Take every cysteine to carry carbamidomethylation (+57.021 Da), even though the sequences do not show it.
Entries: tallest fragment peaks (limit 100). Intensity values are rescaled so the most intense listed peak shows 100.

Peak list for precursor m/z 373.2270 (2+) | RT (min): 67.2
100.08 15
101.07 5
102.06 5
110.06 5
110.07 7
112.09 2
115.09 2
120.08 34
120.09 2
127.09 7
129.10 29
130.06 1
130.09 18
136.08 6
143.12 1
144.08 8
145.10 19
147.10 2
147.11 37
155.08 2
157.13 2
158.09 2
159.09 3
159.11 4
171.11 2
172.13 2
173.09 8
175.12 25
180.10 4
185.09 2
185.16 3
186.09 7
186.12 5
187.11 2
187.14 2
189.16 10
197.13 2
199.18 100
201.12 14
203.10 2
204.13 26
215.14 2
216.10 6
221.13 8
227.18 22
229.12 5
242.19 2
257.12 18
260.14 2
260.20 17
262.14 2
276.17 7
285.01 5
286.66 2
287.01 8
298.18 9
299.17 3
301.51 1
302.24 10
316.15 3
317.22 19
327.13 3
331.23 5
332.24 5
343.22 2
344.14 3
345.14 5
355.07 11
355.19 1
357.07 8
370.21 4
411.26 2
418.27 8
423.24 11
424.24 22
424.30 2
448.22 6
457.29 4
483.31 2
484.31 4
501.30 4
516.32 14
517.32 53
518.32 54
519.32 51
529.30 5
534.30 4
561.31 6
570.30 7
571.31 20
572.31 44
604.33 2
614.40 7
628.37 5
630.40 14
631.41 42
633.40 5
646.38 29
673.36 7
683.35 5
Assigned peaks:
- 147.11: y1
- 204.13: y2
- 317.22: y3
- 418.27: y4
- 646.38: y6
- 229.12: b2
- 129.10: y1-H2O
- 130.09: y1-NH3
- 186.12: y2-H2O
- 187.11: y2-NH3
- 628.37: y6-H2O
- 201.12: a2
- 102.06: immonium E
Shortlist: {"VEVTIGK": 0.75, "VESILGK": 0.10}
Another sequence also explains some of the peaks.
Observed mass: 744.439 Da

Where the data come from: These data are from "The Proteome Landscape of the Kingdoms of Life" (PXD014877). Protease for the digest: trypsin. Spectra from Q Exactive, fragmentation method HCD.